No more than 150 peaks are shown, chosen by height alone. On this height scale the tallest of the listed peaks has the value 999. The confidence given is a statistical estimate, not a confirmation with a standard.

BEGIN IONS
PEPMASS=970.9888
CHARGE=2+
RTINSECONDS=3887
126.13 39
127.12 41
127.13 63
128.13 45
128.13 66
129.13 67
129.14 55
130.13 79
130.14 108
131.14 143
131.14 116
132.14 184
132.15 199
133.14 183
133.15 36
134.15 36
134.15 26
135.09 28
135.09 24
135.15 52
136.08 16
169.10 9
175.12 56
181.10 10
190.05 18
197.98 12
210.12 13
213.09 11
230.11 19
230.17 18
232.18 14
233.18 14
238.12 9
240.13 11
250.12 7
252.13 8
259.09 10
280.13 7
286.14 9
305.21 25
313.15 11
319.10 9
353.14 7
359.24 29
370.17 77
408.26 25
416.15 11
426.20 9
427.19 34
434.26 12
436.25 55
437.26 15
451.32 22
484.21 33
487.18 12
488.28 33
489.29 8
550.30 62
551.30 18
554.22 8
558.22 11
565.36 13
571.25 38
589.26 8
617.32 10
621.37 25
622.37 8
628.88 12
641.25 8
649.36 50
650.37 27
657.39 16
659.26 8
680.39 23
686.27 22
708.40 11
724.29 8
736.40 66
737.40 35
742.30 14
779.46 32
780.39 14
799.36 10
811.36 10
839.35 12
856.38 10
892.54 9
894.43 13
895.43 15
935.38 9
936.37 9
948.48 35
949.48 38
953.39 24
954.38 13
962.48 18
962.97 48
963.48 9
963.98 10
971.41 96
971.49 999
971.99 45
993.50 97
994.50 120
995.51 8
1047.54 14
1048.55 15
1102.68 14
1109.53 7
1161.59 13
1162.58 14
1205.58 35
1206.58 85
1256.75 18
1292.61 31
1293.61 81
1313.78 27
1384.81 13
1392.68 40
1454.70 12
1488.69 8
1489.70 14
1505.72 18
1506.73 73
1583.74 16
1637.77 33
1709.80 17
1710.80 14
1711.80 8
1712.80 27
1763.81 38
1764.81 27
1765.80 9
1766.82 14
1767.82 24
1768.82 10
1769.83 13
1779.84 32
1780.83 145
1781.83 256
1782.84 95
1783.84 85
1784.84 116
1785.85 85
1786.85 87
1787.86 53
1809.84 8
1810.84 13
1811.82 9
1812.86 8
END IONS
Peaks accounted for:
175.12,y1
359.24,y3
488.28,y4
617.32,y5
780.39,y6
894.43,y7
993.50,y8
1205.58,y10
1292.61,y11
1505.72,y13
436.25,b1
550.30,b2
649.36,b3
736.40,b4
948.48,b6
1047.54,b7
1161.59,b8
1488.69,y13-NH3
408.26,a1
621.37,a3
708.40,a4
962.48,precursor-NH3^2
426.20,internal PDVN
589.26,internal PDVNY
136.08,immonium Y
305.21,tag ion
126.13,tag reporter
127.12,tag reporter
127.13,tag reporter
128.13,tag reporter
128.13,tag reporter
129.13,tag reporter
129.14,tag reporter
130.13,tag reporter
130.14,tag reporter
131.14,tag reporter
131.14,tag reporter
132.14,tag reporter
132.15,tag reporter
133.14,tag reporter
133.15,tag reporter
134.15,tag reporter
134.15,tag reporter
135.15,tag reporter
437.26,b1 M+1
489.29,y4 M+1
551.30,b2 M+1
622.37,a3 M+1
650.37,b3 M+1
737.40,b4 M+1
949.48,b6 M+1
994.50,y8 M+1
995.51,y8 M+2
1048.55,b7 M+1
1162.58,b8 M+1
1489.70,y13-NH3 M+1
Possible sequences:
* [TMTpro]-MNVSPDVNYEELAR (99%)
Elemental formula: C77[13C]7H134N20[15N]2O28S; Calculated monoisotopic mass: 1939.9634 Da; Precursor mass error: -0.2 ppm; Backbone bonds with an ion: 11 of 13; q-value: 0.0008; Source protein: 26S proteasome regulatory subunit 6A (Psmc3, O88685); Position in protein: 376-389; Protein's organism: Mus musculus; Observed mass: 1939.963 Da

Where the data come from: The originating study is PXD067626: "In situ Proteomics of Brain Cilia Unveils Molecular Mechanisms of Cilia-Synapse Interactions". The sample was obtained from Mus musculus. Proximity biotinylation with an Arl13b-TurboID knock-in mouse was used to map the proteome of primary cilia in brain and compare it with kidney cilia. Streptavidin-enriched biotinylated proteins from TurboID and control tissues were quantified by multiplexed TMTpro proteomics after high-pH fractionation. Sample conditions: extract: streptavidin-enriched biotinylated proteins; fraction: fraction 3. Proteins were digested with trypsin. The data were collected using HCD fragmentation.